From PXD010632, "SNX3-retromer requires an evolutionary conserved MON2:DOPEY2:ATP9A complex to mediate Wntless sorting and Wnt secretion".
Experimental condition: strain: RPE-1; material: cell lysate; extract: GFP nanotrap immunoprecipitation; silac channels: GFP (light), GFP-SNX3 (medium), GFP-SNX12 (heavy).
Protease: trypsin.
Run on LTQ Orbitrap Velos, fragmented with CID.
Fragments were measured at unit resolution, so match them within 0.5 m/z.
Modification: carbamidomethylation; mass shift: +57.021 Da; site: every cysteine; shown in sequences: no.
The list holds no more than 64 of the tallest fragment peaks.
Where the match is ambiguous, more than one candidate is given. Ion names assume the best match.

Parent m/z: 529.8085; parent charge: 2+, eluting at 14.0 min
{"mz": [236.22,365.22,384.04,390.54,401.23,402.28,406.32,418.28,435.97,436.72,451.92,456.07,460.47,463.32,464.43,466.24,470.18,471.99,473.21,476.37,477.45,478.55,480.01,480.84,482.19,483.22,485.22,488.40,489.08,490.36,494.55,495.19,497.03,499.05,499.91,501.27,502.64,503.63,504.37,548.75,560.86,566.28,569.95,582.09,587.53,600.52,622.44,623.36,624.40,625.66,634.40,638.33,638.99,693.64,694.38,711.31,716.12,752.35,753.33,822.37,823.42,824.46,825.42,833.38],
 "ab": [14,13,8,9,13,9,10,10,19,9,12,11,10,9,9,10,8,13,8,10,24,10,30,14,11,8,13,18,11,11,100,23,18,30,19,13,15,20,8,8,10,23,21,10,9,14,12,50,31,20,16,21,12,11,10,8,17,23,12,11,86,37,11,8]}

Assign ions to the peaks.
566.28 -> y5, 623.36 -> y6 +G, 752.35 -> y7 +E, 823.42 -> y8 +A, 480.01 -> y9^2 +K(+8), 236.22 -> b2 +VK(+8), 418.28 -> b4-H2O, 753.33 -> y7 13C, 824.46 -> y8 13C

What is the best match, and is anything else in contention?
VK(+8)AEGPGLNR(+10) (prob. 99%)

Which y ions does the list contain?
y5, y6, y7, y8 and y9.